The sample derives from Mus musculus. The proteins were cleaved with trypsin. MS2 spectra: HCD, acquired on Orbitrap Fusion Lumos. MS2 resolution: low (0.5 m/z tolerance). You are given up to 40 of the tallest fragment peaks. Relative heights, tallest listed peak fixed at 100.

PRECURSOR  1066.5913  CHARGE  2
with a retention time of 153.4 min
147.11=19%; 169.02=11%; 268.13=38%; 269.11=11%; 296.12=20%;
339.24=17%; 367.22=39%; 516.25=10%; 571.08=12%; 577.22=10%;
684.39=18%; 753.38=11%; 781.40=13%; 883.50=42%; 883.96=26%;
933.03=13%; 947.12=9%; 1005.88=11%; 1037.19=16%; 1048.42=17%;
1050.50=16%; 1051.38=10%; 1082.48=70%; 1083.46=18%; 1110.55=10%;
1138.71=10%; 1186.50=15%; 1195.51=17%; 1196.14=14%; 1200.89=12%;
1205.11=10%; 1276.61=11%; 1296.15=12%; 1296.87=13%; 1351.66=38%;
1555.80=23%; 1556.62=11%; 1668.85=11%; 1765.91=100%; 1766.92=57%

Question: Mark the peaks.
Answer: [(516.25, "y4"), (1082.48, "y10"), (1195.51, "y11 +I"), (1351.66, "y13 +GV"), (1555.80, "y15 +GF"), (1668.85, "y16 +I"), (1765.91, "y17 +P"), (883.50, "y17²⁺"), (933.03, "y18²⁺ +V"), (169.02, "b2 +AP"), (268.13, "b3 +V"), (367.22, "b4 +V"), (577.22, "b6 +PI"), (781.40, "b8 +GF"), (1050.50, "b11 +GVI"), (339.24, "a4"), (753.38, "a8"), (1276.61, "b13 or y12-H2O"), (1051.38, "b11 M+1"), (1083.46, "y10 M+1"), (1556.62, "y15 M+1"), (1766.92, "y17 M+1")]

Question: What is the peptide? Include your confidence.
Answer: APVVPIGFGVIPEGLVAPEDR 99%